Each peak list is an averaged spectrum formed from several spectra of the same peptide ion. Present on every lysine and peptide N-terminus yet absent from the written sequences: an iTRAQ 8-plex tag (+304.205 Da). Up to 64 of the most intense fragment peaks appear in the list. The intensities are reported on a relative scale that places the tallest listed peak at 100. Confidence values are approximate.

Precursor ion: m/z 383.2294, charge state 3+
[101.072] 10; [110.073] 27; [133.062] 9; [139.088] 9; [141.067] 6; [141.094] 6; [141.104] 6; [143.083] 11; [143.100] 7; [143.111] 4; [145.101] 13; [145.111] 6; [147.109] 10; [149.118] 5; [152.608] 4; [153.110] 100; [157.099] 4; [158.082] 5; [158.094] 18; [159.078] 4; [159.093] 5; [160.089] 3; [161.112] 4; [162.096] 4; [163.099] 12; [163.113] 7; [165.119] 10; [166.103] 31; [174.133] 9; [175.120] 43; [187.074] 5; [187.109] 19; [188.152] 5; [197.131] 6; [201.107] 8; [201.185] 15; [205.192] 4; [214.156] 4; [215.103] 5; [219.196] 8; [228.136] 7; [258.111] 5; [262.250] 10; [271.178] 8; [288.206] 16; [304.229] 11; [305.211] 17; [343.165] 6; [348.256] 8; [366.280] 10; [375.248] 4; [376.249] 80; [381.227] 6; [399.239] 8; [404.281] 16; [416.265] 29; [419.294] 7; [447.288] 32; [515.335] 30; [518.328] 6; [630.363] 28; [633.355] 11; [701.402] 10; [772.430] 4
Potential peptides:
1) AAADVQLR | 99%
Modifications: only the fixed ones
From protein: Thiol:disulfide interchange protein DsbA (dsbA, P0AEG4)
Protein positions: 160-167
Interpreted peaks:
mz,ion
101.07,imm. Q
143.08,internal AA
158.09,y1-NH3
159.08,internal AD-CO
175.12,y1
187.07,internal AD
187.11,internal DV-CO
215.10,internal DV
228.14,internal VQ
258.11,internal AAD
271.18,y2-NH3
288.21,y2
305.21,whole tag
343.17,internal DVQ
348.26,a1
376.25,b1
399.24,y3-NH3
416.27,y3
419.29,a2
447.29,b2
515.34,y4
518.33,b3
630.36,y5
633.36,b4
701.40,y6
772.43,y7

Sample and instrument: Sample organism: Escherichia coli. MS/MS fragmentation: HCD.